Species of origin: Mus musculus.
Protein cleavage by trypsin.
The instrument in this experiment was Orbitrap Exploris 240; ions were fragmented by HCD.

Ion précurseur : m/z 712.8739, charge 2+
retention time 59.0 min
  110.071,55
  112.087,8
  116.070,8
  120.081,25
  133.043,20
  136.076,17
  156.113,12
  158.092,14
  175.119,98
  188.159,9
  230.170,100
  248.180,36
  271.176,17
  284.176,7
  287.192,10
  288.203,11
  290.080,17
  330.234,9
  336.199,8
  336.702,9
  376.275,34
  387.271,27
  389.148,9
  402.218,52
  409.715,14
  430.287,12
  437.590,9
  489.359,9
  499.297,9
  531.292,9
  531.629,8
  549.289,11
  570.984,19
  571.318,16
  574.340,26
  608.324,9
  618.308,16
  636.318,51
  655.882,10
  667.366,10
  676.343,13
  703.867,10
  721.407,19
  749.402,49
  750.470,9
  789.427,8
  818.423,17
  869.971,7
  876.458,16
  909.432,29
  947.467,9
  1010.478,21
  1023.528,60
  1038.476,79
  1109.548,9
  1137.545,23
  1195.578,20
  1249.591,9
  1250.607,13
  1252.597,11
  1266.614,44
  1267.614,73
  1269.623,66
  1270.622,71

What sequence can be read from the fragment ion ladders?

Charge 2+ and m/z 712.8739 put the neutral mass of the precursor at 1423.733 Da.

y series, C-terminal end first, starting from the mass of water plus a proton (19.018):
y1 175.119: +156.101 = R
y2 288.203: +113.084 = L/I
y3 387.271: +99.068 = V
y5 676.343: +289.072 = maybe C(+57.02) + E; order not shown
y6 789.427: +113.084 = L/I
y7 876.458: +87.031 = S
y8 1023.528: +147.070 = F
Last y -> MH+ (whole peptide): 401.21 = maybe D + G, after taking off the terminal +229.16; order not shown

b series, reading in from the N-terminus, initial value a proton (1.007):
b1 287.192: +286.185 = G with the terminal +229.16
b2 402.218: +115.026 = D
b3 549.289: +147.071 = F
b4 636.318: +87.029 = S
b5 749.402: +113.084 = L/I
b6 909.432: +160.030 = C(+57.02)
b7 1038.476: +129.044 = E
b8 1137.545: +99.069 = V
MH+ less water exceeds the last b ion by 269.18, corresponding to maybe L/I + R; order not shown

Answer: the peptide is (+229.16)-GDFSLC(+57.02)EVLR, with calculated mass 1423.733 Da. The steps do not tell L from I, so the letters chosen there are not shown by the ladders.

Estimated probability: 99%
Assignments: whole tag 230.170, y1 175.119, b7 1038.476, y8 1023.528, b2 402.218, b4 636.318, b5 749.402, b6 909.432, y3 387.271, F immonium 120.081, b8 1137.545, a7 1010.478, C(cam) immonium 133.043, a5 721.407, y2-NH3 271.176, C(+57.02)E internal 290.080, y7 876.458, b4-H2O 618.308, y1-NH3 158.092, y5 676.343, y2 288.203, b3 549.289, precursor-H2O 2+ 703.867, b1 287.192, a8 1109.548, a4 608.324, C(+57.02)EV internal 389.148, y6 789.427, R-NH3 immonium 112.087